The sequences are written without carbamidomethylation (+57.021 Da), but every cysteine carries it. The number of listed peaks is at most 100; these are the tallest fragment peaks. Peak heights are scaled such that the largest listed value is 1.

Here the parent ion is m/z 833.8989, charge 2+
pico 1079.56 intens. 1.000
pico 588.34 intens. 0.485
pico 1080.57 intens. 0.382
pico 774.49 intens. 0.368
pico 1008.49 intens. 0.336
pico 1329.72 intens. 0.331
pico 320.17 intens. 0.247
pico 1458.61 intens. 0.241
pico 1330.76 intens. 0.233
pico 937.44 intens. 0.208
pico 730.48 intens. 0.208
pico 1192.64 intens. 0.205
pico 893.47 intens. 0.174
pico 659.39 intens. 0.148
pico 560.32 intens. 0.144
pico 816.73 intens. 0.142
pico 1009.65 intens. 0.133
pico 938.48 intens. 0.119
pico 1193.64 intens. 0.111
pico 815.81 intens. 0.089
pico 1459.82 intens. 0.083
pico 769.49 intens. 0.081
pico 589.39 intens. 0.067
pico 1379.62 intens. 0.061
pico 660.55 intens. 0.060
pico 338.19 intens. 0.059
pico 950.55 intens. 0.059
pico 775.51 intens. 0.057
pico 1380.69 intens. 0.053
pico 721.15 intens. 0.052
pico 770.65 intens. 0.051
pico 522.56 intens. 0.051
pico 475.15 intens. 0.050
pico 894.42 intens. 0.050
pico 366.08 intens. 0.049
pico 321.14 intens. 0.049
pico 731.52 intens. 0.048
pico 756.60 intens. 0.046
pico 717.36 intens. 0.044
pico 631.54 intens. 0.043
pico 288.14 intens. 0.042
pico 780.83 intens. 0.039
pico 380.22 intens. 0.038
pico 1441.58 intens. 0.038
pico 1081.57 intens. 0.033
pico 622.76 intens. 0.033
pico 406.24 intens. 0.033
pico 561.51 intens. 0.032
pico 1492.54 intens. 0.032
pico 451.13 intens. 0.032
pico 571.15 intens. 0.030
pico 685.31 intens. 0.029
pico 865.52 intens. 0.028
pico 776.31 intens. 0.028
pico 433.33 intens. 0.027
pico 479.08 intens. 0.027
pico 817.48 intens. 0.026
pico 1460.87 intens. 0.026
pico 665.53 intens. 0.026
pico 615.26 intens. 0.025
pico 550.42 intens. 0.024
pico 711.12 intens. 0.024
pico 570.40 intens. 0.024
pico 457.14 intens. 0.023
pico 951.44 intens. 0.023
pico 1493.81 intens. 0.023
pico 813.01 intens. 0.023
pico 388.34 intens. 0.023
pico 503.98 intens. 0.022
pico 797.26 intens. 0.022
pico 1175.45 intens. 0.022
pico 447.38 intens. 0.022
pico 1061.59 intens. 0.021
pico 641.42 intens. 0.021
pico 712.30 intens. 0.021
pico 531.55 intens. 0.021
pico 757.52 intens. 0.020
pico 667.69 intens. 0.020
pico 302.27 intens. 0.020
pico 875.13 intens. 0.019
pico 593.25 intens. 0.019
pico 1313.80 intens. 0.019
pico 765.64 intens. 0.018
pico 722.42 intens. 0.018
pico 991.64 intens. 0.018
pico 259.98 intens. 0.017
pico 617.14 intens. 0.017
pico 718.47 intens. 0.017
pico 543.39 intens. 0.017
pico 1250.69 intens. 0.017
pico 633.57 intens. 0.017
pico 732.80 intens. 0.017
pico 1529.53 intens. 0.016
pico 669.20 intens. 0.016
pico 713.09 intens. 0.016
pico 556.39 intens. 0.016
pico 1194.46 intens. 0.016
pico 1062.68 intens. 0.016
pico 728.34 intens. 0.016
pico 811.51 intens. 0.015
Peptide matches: {"HAEHIAAYGEGNELR": "confident, 99%"}
PTMs: none
Molecular formula: C71H107N23O24
Calculated monoisotopic mass: 1665.7859 Da
Precursor error: -1.6 ppm
Share of listed intensity explained: 74%
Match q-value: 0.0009
Fragment assignments: 288.14 [y2+] | 717.36 [y6+] | 774.49 [y7+] | 937.44 [y8+] | 1008.49 [y9+] | 1079.56 [y10+] | 1192.64 [y11+] | 1329.72 [y12+] | 665.53 [y12++] | 1458.61 [y13+] | 338.19 [b3+] | 475.15 [b4+] | 659.39 [b6+] | 730.48 [b7+] | 893.47 [b8+] | 950.55 [b9+] | 1379.62 [b13+] | 320.17 [b3-H2O+] | 457.14 [b4-H2O+] | 641.42 [b6-H2O+] | 560.32 [a5+] | 865.52 [a8+] | 588.34 [y5+ or b5+] | 660.55 [b6+ isotope] | 718.47 [y6+ isotope] | 731.52 [b7+ isotope] | 775.51 [y7+ isotope] | 894.42 [b8+ isotope] | 938.48 [y8+ isotope] | 951.44 [b9+ isotope] | 1009.65 [y9+ isotope] | 1080.57 [y10+ isotope] | 1193.64 [y11+ isotope] | 1330.76 [y12+ isotope] | 1380.69 [b13+ isotope]

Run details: Sample conditions: organism: Thraustochytrium sp; strain: ATCC 26185; material: cells; treatment: NaCl 0 g/L. The enzyme used for digestion was trypsin. Fragmented using CID. Fragment tolerance: 0.5 m/z.